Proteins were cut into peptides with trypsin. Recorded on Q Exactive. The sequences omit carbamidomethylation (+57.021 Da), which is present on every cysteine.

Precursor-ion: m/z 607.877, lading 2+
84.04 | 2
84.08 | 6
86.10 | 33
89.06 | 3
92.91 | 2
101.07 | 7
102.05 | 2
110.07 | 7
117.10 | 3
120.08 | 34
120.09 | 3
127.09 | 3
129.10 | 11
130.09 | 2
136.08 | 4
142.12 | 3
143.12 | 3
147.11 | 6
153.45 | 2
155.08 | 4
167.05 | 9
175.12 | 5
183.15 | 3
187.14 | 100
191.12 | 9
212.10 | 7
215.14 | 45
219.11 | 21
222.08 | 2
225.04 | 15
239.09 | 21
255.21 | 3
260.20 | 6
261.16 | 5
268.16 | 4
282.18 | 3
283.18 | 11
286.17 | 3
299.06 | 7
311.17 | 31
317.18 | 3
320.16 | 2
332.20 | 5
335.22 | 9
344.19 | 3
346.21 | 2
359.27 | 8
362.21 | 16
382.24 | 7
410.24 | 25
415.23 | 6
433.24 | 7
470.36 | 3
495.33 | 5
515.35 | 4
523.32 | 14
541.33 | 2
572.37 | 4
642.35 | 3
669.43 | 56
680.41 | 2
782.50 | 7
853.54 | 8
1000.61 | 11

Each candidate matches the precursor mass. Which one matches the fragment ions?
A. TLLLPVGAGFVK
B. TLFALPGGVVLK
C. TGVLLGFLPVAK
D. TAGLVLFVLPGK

TLFALPGGVVLK (B).

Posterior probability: 0.99
Matched peaks:
147.11 → y1
260.20 → y2
359.27 → y3
515.35 → y5
572.37 → y6
669.43 → y7
335.22 → y7^2
782.50 → y8
1000.61 → y10
215.14 → b2
362.21 → b3
433.24 → b4
129.10 → y1-18
130.09 → y1-17
344.19 → b3-18
415.23 → b4-18
187.14 → a2
127.09 → int. PG-28
155.08 → int. PG
191.12 → int. FA-28
212.10 → int. PGG
219.11 → int. FA
261.16 → int. LF
268.16 → int. LPG
282.18 → int. ALP
311.17 → int. PGGV
332.20 → int. LFA
410.24 → int. PGGVV
523.32 → int. PGGVVL
84.08 → K-17 immonium
86.10 → L/I immonium
120.08 → F immonium